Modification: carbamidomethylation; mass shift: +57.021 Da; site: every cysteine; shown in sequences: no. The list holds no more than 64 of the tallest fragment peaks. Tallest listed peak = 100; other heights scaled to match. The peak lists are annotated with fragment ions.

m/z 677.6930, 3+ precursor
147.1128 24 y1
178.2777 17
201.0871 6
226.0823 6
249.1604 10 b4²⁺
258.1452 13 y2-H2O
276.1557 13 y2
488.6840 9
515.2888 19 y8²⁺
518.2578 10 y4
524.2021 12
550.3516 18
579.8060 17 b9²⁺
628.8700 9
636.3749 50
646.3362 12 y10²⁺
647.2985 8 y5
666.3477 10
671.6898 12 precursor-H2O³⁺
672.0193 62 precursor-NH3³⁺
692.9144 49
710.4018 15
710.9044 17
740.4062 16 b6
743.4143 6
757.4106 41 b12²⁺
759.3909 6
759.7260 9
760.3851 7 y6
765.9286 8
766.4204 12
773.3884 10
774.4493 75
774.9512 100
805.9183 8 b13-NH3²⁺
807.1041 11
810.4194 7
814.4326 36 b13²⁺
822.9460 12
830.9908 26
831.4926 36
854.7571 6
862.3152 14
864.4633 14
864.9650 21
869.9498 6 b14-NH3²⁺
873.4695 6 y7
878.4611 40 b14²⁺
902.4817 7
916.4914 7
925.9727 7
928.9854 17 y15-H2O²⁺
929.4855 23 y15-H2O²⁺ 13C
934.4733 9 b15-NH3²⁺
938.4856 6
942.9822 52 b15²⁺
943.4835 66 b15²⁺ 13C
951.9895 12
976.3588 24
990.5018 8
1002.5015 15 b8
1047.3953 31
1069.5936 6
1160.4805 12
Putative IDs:
#1 RNLLNEFDRIIENQEK	firm, 99%
Molecular formula: C87H143N27O29 | Matched intensity: 43% | Bond coverage: 10 of 15 | Source protein: Breast cancer type 2 susceptibility protein (BRCA2, P51587) | Location: 2287-2302 | Measured neutral mass: 2030.057 Da | Residues the ladder does not order: R1-L4, N5-E6, F7-D8

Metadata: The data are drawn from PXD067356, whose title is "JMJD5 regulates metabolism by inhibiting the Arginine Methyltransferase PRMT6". The study's record names Homo sapiens and Mus musculus. The sample: genotype: JMJD5 wild type. Protein digestion was performed with trypsin. MS/MS on Orbitrap Fusion Lumos, fragmentation by HCD.